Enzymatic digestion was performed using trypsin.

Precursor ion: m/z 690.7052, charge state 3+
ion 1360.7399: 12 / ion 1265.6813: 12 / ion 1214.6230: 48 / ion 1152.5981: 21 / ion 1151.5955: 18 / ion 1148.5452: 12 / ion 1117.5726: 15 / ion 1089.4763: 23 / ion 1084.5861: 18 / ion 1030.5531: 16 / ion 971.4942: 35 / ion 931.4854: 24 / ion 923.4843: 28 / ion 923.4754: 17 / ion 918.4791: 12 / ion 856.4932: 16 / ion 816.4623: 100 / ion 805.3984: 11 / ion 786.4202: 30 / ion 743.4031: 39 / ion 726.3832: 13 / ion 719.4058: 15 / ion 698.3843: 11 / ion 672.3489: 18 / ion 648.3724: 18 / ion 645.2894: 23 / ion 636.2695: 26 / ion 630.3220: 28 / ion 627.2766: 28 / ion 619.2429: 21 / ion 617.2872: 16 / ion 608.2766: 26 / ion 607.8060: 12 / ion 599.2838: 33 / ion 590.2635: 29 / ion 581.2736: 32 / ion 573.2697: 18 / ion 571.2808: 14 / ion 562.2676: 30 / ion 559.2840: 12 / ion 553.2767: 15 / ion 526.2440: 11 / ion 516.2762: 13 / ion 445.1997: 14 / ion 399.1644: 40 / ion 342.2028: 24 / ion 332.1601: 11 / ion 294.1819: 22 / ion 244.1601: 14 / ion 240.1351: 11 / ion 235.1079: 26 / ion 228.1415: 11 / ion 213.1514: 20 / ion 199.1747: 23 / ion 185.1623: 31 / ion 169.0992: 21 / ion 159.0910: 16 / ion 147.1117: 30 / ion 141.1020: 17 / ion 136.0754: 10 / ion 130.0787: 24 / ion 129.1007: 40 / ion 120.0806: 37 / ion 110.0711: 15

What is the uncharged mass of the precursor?
It is 2069.094 Da, since (m/z − 1.00728) × 3 gives that value.

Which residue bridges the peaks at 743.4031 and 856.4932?
Between the peaks lies a gap of 113.0901, matching leucine or isoleucine (L/I), for which the residue mass is 113.0841.

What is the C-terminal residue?
Lysine, written K.

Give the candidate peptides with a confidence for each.
1. APAYINLLPWDPAFEKPK	0.99

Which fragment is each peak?
ion	m/z
Imm-F	120.0806
y1-H2O	129.1007
Imm-Y	136.0754
a2	141.1020
y1	147.1117
Imm-W	159.0910
b2	169.0992
b3	240.1351
internal PAY	332.1601
internal PWD	399.1644
b5	516.2762
y9(2+)	559.2840
y10(2+)	607.8060
b6	630.3220
y5	648.3724
y6	719.4058
b7-NH3	726.3832
b7	743.4031
y7	816.4623
b8	856.4932
y8	931.4854
y9	1117.5726
y10	1214.6230